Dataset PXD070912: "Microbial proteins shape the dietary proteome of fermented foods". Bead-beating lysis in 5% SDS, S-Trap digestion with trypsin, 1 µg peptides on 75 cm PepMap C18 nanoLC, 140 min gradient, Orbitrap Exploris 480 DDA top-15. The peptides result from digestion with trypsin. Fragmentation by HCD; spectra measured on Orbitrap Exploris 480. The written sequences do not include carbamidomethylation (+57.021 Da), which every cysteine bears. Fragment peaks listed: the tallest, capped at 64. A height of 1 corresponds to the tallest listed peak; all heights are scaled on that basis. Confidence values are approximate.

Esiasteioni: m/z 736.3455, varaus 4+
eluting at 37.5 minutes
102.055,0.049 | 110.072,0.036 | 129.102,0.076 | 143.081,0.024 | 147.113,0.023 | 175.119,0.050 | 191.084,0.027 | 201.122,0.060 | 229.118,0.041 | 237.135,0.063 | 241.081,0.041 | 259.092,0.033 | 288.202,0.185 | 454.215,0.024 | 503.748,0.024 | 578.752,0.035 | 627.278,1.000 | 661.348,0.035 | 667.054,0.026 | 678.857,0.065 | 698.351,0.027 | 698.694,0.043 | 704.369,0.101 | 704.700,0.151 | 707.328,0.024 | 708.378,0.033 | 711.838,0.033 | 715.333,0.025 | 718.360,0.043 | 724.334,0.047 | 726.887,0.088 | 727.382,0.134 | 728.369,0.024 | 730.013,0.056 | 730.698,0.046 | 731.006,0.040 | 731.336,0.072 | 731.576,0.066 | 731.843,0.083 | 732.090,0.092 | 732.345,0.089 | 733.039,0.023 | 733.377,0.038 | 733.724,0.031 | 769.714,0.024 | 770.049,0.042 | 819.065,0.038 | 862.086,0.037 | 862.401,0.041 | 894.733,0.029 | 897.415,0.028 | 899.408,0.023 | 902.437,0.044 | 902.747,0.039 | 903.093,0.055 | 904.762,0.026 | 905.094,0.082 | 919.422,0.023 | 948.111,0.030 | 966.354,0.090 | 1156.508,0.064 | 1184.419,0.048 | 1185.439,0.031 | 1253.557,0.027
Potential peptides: none found
Precursor neutral mass: 2941.353 Da